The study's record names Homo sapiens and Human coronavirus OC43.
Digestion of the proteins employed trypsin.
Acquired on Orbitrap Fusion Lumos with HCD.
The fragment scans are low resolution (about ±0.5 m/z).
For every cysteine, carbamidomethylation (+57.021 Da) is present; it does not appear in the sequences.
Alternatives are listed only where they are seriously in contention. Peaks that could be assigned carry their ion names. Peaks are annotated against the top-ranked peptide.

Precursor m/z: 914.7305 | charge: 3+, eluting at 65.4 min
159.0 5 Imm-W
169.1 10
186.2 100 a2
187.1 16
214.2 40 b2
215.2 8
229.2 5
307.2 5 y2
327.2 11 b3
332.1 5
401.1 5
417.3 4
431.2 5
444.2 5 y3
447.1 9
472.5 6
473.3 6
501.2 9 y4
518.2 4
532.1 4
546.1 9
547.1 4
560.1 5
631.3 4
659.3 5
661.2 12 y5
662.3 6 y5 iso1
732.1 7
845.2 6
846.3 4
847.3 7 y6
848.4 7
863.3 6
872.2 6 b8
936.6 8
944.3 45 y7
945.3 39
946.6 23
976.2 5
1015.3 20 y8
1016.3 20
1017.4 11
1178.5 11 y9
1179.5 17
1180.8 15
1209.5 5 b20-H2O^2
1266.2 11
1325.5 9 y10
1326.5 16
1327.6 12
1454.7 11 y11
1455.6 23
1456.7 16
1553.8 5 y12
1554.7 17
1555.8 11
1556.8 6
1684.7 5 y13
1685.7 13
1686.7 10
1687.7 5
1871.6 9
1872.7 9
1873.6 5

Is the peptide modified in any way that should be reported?
No, none to report.

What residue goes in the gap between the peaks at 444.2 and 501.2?
Delta = 57.0; match: glycine (G) (residue mass 57.0).

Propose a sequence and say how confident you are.
NVLDSEDVWMVEFYAPWCGHCK
Certainty: 99%

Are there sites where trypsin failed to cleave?
No, none.

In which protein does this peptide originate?
Protein disulfide-isomerase A6 (PDIA6, Q15084, Homo sapiens), residues 173 to 194.